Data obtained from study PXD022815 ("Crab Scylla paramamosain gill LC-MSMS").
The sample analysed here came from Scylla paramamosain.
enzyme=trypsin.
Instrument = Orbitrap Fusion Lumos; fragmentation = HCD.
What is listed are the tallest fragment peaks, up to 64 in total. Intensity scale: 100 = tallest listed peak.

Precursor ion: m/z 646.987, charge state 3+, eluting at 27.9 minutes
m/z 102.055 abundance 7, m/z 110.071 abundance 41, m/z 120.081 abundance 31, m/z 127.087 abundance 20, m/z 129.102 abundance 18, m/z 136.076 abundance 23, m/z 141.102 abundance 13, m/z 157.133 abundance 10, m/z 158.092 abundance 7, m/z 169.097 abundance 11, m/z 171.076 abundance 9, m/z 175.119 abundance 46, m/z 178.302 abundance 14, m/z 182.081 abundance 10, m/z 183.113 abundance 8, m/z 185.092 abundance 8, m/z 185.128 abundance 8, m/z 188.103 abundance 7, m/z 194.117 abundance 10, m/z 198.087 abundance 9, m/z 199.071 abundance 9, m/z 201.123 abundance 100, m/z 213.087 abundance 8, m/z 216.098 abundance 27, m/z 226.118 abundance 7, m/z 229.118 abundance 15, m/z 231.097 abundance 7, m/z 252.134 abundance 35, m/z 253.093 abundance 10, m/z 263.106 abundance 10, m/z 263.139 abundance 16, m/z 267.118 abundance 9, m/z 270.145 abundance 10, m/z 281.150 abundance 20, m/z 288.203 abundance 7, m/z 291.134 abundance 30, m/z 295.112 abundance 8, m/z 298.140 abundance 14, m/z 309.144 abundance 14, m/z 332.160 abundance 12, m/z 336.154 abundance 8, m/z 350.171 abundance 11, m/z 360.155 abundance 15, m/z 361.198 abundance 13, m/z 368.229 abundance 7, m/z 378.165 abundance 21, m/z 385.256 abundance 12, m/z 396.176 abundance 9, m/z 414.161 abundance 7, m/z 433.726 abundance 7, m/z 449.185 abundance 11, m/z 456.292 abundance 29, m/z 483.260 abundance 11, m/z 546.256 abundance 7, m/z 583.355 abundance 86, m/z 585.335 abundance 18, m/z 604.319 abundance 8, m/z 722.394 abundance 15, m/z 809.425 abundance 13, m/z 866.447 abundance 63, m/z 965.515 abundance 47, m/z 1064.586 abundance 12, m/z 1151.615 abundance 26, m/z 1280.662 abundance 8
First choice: DLNTNTESVVGSHEAPIR
ID confidence: near certain
Next best: none close
Chemical formula: C80H131N25O31
Monoisotopic mass: 1937.9443 Da
Matched intensity: 51%
Bond coverage: 13 of 17
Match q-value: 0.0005
From protein: Mitotic checkpoint protein BUB3 (O3P69_007678, A0AAW0UWR4)
Residues: 385-402
Peptide ends: one end was not made by the enzyme
Annotated peaks: imm(E) (102.055); imm(H) (110.071); int. AP-CO (141.102); y1-NH3 (158.092); int. AP (169.097); y1 (175.119); int. NT-CO (188.103); int. NT-H2O (198.087); a2 (201.123); int. TE-H2O (213.087); int. NT (216.098); b2 (229.118); int. TE (231.097); y2 (288.203); int. EAP (298.140); y3-NH3 (368.229); y3 (385.256); y8^2 (433.726); y4 (456.292); y9^2 (483.260); y5 (585.335); y6 (722.394); y7 (809.425); y8 (866.447); y9 (965.515); y10 (1064.586); y11 (1151.615); y12 (1280.662)